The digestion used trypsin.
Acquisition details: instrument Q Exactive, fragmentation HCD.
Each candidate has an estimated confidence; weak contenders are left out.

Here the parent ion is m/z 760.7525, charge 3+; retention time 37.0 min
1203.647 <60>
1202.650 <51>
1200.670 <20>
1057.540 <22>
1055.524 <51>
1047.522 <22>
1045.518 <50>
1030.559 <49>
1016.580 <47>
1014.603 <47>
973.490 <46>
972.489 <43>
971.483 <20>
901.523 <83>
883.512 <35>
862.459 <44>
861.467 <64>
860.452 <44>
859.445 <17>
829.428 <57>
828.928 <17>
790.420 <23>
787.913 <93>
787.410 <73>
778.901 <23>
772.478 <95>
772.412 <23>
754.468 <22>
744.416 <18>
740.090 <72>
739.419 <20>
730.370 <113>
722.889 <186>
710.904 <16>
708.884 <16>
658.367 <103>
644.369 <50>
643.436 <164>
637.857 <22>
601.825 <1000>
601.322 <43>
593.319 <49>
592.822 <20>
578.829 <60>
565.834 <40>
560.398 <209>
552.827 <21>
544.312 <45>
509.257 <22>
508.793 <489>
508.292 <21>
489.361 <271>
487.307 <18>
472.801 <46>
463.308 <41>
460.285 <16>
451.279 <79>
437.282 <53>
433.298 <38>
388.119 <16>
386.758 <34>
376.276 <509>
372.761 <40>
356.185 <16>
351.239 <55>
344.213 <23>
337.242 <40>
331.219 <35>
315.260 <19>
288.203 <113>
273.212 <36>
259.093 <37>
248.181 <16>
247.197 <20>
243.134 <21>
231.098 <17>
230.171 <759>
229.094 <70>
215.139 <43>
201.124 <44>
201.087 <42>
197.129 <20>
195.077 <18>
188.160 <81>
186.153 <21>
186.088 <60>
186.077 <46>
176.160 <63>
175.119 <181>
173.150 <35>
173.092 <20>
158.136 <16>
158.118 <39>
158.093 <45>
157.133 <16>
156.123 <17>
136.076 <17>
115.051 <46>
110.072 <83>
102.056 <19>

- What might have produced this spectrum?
  [TMT6plex]-NK[TMT6plex]AEDADIEEM[Oxidation]ALK[TMT6plex] (99%)

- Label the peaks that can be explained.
  b(7)^2 at 601.83; whole tag at 230.17; y(1) at 376.28; b(5)^2 at 508.79; y(2) at 489.36; y(3) at 560.40; b(9)^2 at 722.89; y(4)-CH4SO at 643.44; b(8)^2 at 658.37; y(5)-CH4SO at 772.48; b(10)^2 iso1 at 787.91; y(6)-CH4SO at 901.52; b(4)^2 at 451.28; b(10)^2 at 787.41; b(7) iso1 at 1203.65; b(2)^2 at 351.24; b(7) at 1202.65; y(7)-CH4SO at 1014.60; b(5) at 1016.58; b(6)^2 at 544.31; IE-CO internal at 215.14; AE internal at 201.09; EE internal at 259.09; b(3)^2 at 386.76; b(10)-NH3^2 at 778.90; b(1) at 344.21; IE internal at 243.13; b(7)-H2O^2 at 592.82; AE-CO internal at 173.09; y(9)-CH4SO at 1200.67; precursor-CH4SO^3 at 739.42; Imm-E at 102.06; EE-CO internal at 231.10

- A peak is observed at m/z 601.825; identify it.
  At m/z 601.825 the ion is b(7)^2, which denotes the first 7 residues (NKAEDAD), charge 2+.